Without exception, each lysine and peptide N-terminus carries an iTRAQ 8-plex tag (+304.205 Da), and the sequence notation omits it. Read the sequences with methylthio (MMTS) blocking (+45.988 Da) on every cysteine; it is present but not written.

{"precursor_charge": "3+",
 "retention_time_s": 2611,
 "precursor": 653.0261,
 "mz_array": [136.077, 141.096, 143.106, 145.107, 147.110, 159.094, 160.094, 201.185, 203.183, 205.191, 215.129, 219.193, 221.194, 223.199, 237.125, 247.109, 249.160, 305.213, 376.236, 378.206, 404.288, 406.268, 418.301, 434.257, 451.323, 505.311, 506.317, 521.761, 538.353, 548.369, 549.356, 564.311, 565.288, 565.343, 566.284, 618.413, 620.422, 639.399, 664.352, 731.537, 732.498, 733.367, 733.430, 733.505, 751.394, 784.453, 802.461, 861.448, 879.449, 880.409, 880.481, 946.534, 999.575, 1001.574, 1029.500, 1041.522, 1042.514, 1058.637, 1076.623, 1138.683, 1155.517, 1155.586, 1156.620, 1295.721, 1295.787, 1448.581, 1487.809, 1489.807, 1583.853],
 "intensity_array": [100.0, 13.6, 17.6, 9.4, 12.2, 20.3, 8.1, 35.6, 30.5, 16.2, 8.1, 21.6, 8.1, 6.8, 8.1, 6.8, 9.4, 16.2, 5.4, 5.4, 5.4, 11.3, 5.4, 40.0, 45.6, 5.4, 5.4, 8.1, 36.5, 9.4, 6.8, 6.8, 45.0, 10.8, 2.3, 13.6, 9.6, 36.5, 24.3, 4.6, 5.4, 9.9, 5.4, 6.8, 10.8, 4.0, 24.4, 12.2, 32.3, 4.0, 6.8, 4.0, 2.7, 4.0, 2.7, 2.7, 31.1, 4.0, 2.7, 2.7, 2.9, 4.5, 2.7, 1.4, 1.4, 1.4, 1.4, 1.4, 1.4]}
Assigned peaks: y1+ +K = 451.323; y2+ +S = 538.353; y3+ +T = 639.399; y4+ +Y = 802.461; b1+ +E = 434.257; b2+ +M = 565.288; b3+ +V = 664.352; b4+ +S = 751.394; b5+ +Q = 879.449; b6+ +Y = 1042.514; b7+ +L = 1155.586; y4-H2O+ = 784.453; b5-H2O+ = 861.448; a1+ = 406.268; imm(Y) = 136.077; whole tag = 305.213
Proposed peptides:
* EMVSQYLYTSK | 99%
Calculated mass: 1956.0488 Da
Mass error: +3.9 ppm
Share of listed intensity explained: 53%
Backbone bonds with an ion: 10 of 10
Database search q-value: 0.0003
Organism: Homo sapiens
Residues whose order the peaks leave open: none

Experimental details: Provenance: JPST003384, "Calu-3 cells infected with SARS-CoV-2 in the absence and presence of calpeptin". This one is from Homo sapiens. Experimental condition: strain: Calu-3; material: cells. The proteins had been digested by trypsin. The peptides were measured on TripleTOF 5600.